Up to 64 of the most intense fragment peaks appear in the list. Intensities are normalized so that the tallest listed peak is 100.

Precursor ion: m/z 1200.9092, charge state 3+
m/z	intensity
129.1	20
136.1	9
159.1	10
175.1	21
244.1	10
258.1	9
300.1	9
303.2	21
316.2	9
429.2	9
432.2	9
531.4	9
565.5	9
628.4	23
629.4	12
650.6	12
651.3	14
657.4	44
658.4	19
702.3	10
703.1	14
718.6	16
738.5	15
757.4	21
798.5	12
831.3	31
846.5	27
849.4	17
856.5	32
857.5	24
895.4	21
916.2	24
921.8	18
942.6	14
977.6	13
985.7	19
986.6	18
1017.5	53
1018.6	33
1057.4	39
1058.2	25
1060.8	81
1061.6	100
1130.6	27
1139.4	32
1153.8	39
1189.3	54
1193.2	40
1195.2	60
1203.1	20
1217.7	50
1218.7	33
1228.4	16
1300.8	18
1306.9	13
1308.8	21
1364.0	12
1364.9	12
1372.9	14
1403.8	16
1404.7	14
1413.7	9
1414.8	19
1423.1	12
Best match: GQGGEEKAVEEGELLQDAVGEAWSLGSSEPKEQR with an M+1 precursor (high, 85%)
Mods: none; Molecular formula: C151H239N43O59; Calculated mass: 3598.7023 Da; Share of listed intensity explained: 34%; Backbone bonds with an ion: 14 of 33; Species: Mus musculus; Neutral mass: 3599.706 Da (M+1 peak)
Annotated peaks: 159.1: imm W, 175.1: y1, 300.1: b4, 303.2: y2, 429.2: b5, 432.2: y3, 657.4: y5, 658.4: y5 M+1, 757.4: b8, 831.3: y15++, 856.5: b9, 916.2: y17++, 942.6: y8-H2O or y26-H2O+++, 1017.5: y9, 1018.6: y9 M+1, 1130.6: y10, 1217.7: y11, 1218.7: y11 M+1, 1372.9: y25++, 1403.8: y12, 1404.7: y12 M+1

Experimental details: The sample was taken from Mus musculus. Recorded for this sample: strain: TX1072 female embryonic stem cell line or derived clone; material: embryonic stem cell nuclear extract; extract: anti-FLAG immunoprecipitation, on-bead digest. Protein cleavage by trypsin. Run on Orbitrap Fusion, fragmented with HCD. Expect fragment mass errors of up to 0.5 m/z.